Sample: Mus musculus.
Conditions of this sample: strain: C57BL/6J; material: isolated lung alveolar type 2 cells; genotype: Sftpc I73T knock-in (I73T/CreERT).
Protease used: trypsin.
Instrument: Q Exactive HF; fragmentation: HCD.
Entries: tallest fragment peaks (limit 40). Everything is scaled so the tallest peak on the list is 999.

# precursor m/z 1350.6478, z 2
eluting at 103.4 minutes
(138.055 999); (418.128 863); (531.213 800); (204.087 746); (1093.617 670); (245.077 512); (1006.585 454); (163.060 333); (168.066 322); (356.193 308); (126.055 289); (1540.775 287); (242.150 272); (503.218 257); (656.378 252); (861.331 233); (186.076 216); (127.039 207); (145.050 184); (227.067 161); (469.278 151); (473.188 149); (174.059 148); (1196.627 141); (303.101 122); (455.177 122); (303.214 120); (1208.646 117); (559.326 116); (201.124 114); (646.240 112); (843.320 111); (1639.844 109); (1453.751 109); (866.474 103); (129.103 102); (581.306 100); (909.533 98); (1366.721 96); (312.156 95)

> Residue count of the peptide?
A total of 25 residues.

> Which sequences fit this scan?
(ac)-MEDIDQSSLVSSSADSPPRPPPAFK, probability 99%

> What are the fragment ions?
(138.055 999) unknown; (418.128 863) b3; (531.213 800) b4; (204.087 746) unknown; (1093.617 670) y10; (245.077 512) internal ED; (1006.585 454) y9; (163.060 333) unknown; (168.066 322) unknown; (356.193 308) unknown; (126.055 289) unknown; (1540.775 287) y15; (242.150 272) unknown; (503.218 257) a4; (656.378 252) y6; (861.331 233) b7; (186.076 216) unknown; (127.039 207) unknown; (145.050 184) unknown; (227.067 161) internal ED-H2O; (469.278 151) unknown; (473.188 149) internal EDID; (174.059 148) b1; (1196.627 141) unknown; (303.101 122) b2; (455.177 122) unknown; (303.214 120) unknown; (1208.646 117) y11; (559.326 116) y5; (201.124 114) internal SL; (646.240 112) b5; (843.320 111) b7-H2O; (1639.844 109) y16; (1453.751 109) y14; (866.474 103) unknown; (129.103 102) y1-H2O; (581.306 100) unknown; (909.533 98) y8; (1366.721 96) y13; (312.156 95) unknown

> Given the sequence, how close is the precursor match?
Calculated m/z: 1350.6447; error: +2.3 ppm.